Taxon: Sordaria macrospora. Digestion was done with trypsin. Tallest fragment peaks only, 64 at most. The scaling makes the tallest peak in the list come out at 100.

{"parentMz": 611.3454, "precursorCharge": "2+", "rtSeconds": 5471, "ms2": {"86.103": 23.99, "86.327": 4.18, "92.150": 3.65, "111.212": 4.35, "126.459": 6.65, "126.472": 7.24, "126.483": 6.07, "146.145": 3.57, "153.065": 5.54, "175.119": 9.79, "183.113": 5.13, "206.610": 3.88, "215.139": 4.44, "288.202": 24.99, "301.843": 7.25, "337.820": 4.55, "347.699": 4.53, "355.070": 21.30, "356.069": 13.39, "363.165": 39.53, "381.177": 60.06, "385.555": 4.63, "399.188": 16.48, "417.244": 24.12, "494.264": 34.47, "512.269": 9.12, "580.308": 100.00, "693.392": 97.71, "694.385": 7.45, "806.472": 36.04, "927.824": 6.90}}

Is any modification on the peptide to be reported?
No modification to report.

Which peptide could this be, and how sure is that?
  QVSTLLYELR 99%

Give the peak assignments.
580.31 is y4, 693.39 is y5, 806.47 is y6, 288.20 is y2, 417.24 is y3, 399.19 is b4-NH3, 175.12 is y1, 512.27 is b5-NH3, 215.14 is internal-TL

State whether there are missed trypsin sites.
Missed sites: 0.

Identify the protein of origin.
acetyl-CoA C-acyltransferase (SMACR_03432, A0A8S8ZM99), residues 384 to 393.